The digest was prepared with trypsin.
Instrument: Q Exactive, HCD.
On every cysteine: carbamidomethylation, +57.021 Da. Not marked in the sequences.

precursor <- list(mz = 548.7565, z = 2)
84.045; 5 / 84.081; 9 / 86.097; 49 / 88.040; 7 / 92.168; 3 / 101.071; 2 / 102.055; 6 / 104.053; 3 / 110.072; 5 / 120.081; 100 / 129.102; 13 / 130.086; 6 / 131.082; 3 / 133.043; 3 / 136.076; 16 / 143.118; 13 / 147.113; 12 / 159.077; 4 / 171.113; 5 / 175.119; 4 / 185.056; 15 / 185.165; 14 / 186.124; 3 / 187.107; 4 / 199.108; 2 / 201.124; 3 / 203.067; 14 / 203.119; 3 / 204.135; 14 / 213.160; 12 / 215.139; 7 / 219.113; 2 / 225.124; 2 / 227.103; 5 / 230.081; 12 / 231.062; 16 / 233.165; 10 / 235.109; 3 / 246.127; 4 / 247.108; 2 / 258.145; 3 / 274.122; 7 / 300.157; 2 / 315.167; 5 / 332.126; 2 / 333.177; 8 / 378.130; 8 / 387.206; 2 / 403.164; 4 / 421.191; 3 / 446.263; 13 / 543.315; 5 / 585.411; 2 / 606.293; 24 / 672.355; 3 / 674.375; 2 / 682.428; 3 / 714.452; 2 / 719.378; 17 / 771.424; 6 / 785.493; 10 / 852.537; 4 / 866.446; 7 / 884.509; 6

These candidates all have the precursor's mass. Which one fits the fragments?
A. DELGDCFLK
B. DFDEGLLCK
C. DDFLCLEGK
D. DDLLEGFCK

C
Number of matched b and y ions: 1 for A, 3 for B, 9 for C and 3 for D.

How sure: 99%
Assigned peaks: 120.081 is imm(F) | 86.097 is imm(L/I) | 606.293 is y5 | 719.378 is y6 | 231.062 is b2 | 203.067 is a2 | 204.135 is y2 | 129.102 is y1-H2O | 446.263 is y4 | 147.113 is y1 | 84.081 is imm(K-NH3) | 333.177 is y3 | 378.130 is b3 | 866.446 is y7 | 274.122 is int. LC | 88.040 is a1 | 130.086 is y1-NH3 | 102.055 is imm(E) | 315.167 is y3-H2O | 84.045 is imm(E-H2O) | 246.127 is int. LC-CO | 403.164 is int. CLE | 187.107 is y2-NH3 | 133.043 is imm(C(cam)) | 186.124 is y2-H2O | 421.191 is int. FLC | 300.157 is int. LEG | 387.206 is int. LCL